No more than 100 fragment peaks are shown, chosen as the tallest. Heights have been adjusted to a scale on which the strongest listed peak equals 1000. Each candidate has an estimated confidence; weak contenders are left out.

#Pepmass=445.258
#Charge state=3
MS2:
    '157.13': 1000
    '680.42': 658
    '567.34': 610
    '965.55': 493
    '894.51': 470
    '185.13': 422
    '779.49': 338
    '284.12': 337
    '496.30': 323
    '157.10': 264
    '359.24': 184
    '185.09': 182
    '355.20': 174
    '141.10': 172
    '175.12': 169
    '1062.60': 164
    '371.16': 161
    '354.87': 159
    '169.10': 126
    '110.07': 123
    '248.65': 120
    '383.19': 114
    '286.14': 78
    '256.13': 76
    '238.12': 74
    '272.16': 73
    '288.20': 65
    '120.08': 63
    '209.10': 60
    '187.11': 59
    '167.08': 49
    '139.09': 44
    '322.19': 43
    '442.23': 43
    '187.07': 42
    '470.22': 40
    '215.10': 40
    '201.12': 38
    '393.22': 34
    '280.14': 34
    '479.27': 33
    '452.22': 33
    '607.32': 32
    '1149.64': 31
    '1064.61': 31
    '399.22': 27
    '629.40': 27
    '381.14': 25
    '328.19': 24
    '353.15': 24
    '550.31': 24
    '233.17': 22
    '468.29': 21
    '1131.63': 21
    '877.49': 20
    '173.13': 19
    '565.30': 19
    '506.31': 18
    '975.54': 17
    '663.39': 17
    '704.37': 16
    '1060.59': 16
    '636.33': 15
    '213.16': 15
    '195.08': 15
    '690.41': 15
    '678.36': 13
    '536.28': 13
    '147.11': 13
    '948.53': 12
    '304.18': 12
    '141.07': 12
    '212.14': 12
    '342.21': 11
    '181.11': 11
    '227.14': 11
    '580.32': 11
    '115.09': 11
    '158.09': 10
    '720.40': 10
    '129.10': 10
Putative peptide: ALSPADVLAHALR
Confidence: very high
Mods: none | Molecular formula: C59H100N18O17 | Calculated mass: 1332.7514 Da | Precursor neutral mass: 1332.752 Da | Order not shown by the fragments: A1-L2
Peak identities:
175.12: y1 +R
288.20: y2 +L
359.24: y3 +A
496.30: y4 +H
248.65: y4++
567.34: y5 +A
680.42: y6 +L
779.49: y7 +V
894.51: y8 +D
965.55: y9 +A
1062.60: y10 +P
354.87: y10+++
1149.64: y11 +S
185.13: b2 +AL
272.16: b3 +S
158.09: y1-NH3
342.21: y3-NH3
479.27: y4-NH3
550.31: y5-NH3
663.39: y6-NH3
877.49: y8-NH3
948.53: y9-NH3
1131.63: y11-H2O
636.33: b7-H2O
157.13: a2
141.10: int(PA-CO)
157.10: int(SP-CO)
167.08: int(SP-H2O)
169.10: int(PA)
173.13: int(LS-CO)
181.11: int(AH-CO)
185.09: int(SP)
187.07: int(AD)
187.11: int(DV-CO)
201.12: int(LS)
209.10: int(AH)
213.16: int(VL)
215.10: int(DV)
238.12: int(SPA-H2O)
256.13: int(SPA)
280.14: int(AHA)
284.12: int(PAD)
286.14: int(ADV)
322.19: int(LAH)
328.19: int(DVL)
371.16: int(SPAD)
383.19: int(PADV)
393.22: int(LAHA)
399.22: int(ADVL)
110.07: immonium H

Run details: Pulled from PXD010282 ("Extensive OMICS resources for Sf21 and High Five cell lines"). Species in the dataset: Spodoptera frugiperda and Trichoplusia ni. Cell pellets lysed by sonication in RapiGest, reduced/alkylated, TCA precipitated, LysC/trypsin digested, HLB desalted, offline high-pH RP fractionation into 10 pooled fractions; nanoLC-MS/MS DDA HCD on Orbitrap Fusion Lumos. The sample: strain: Sf21; material: cells; extract: tryptic peptides, high pH reversed-phase prefractionated; method: MaxQuant Andromeda peak list, HCD FTMS. enzyme=trypsin. Fragments with a clear isotope pattern were recalculated as singly charged ions.